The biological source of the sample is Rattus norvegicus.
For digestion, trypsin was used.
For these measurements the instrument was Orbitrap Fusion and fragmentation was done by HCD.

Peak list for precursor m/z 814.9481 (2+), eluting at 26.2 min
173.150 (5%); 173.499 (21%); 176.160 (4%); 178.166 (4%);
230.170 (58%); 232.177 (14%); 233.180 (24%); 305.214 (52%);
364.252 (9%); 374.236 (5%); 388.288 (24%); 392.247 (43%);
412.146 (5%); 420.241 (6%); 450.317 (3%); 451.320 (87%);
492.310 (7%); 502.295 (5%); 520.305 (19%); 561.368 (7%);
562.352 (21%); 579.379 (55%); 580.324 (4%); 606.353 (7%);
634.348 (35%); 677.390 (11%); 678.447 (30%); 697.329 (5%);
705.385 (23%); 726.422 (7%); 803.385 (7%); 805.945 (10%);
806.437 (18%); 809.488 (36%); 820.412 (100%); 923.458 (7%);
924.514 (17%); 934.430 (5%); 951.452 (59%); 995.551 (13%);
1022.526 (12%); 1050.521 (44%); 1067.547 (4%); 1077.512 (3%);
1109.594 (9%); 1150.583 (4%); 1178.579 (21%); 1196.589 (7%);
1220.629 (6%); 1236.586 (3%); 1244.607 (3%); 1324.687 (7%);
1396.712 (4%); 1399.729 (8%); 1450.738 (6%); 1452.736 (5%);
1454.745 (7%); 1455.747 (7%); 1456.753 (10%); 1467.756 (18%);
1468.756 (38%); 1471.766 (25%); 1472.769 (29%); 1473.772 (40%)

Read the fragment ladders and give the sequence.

For precursor m/z 814.9481 and charge 2+: neutral mass 1627.882 Da.

Starting from water plus a proton (19.018), the y series reads from the C-terminus:
y1 451.320: +432.302 = K(+304.21)
y2 579.379: +128.059 = Q
y3 678.447: +99.068 = V
y4 809.488: +131.041 = M
y5 924.514: +115.026 = D
y6 995.551: +71.037 = A
y7 1109.594: +114.043 = N
From the last y ion to the whole peptide (MH+): 519.29 = a gap that may be N + T, or Q + S, after taking off the terminal +304.21 (this step gives no order)

b ladder as read from the N-terminus, with a proton (1.007) as the base:
b1 392.247: +391.240 = S with the terminal +304.21
b2 520.305: +128.058 = Q
b3 634.348: +114.043 = N
b4 705.385: +71.037 = A
b5 820.412: +115.027 = D
b6 951.452: +131.040 = M
b7 1050.521: +99.069 = V
b8 1178.579: +128.058 = Q
Last b ion to whole peptide (MH+, less water): 432.30 = K(+304.21)

The matched peptide reads [+304.2071]-SQNADMVQK[+304.2071] and has a calculated mass of 1627.885 Da.

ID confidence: 99%
Annotated peaks:
820.412: b5
451.320: y1
951.452: b6
579.379: y2
305.214: whole tag
1050.521: b7
392.247: b1
809.488: y4
634.348: b3
678.447: y3
705.385: b4
562.352: y2-NH3
1178.579: b8
520.305: b2
806.437: precursor-NH3²⁺
924.514: y5
995.551: y6
1022.526: a7
677.390: a4
805.945: precursor-H2O²⁺
1109.594: y7
364.252: a1
923.458: a6
561.368: y2-H2O
492.310: a2
606.353: a3
803.385: b5-NH3
1220.629: y8-NH3
934.430: b6-NH3
502.295: b2-H2O
1150.583: a8